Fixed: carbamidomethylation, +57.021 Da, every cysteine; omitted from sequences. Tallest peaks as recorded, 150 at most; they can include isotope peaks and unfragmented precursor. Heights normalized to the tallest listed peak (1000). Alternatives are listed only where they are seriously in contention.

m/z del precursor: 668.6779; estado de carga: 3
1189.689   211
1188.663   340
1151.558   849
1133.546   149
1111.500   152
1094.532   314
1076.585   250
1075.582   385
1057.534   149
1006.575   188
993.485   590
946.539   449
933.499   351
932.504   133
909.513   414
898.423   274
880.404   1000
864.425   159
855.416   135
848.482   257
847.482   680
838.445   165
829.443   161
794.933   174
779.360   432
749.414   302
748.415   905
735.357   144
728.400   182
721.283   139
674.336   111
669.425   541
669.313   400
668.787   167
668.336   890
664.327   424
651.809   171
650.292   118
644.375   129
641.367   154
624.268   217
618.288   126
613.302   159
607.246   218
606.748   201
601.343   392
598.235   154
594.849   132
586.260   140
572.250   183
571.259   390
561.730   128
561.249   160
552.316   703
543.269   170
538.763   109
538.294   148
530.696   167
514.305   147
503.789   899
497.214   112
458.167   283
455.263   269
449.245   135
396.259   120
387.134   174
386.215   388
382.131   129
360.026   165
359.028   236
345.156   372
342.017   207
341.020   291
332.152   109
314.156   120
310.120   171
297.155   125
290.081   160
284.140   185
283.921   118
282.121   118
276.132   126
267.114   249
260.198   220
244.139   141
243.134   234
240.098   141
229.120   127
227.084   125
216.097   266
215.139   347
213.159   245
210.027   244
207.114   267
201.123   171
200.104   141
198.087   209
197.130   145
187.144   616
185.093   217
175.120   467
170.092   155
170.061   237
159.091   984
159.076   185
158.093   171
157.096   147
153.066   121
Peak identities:
- y1 +R, 175.120
- y3 +PN, 386.215
- y4 +K, 514.305
- y5 +S, 601.343
- y6 +F, 748.415
- y7 +V, 847.482
- y8 +V, 946.539
- y9 +E, 1075.582
- y9 2+, 538.294
- y10 +L, 1188.663
- y10 2+, 594.849
- y11 2+ +V, 644.375
- b3 +GGT, 216.097
- y1-NH3, 158.093
- y15-NH3 2+, 829.443
- b3-H2O, 198.087
- y6 isotope, 749.414
- y7 isotope, 848.482
- y9 isotope, 1076.585
Hits: {"GGTNSGQDVLEVVFSKPNR": "99%"}
Elemental formula: C85H138N26O30 | Monoisotopic mass: 2003.0072 Da | Error: +2.3 ppm | Bond coverage: 11 of 18 | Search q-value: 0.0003 | Protein match: Inositol 1,4,5-trisphosphate-gated calcium channel ITPR1 (ITPR1, Q14643) | Protein's organism: Homo sapiens | Observed mass: 2003.012 Da | Cleavage: one end was not made by the enzyme

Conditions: Source species: Homo sapiens. Sample details: strain: HEK293T; material: cells; genotype: overexpression of GFP-USF2; treatment: GFP-Trap pull-down (bait GFP-USF2); extract: GFP-Trap eluate. Proteins were digested with trypsin. Run on Orbitrap Exploris 240, fragmented with HCD.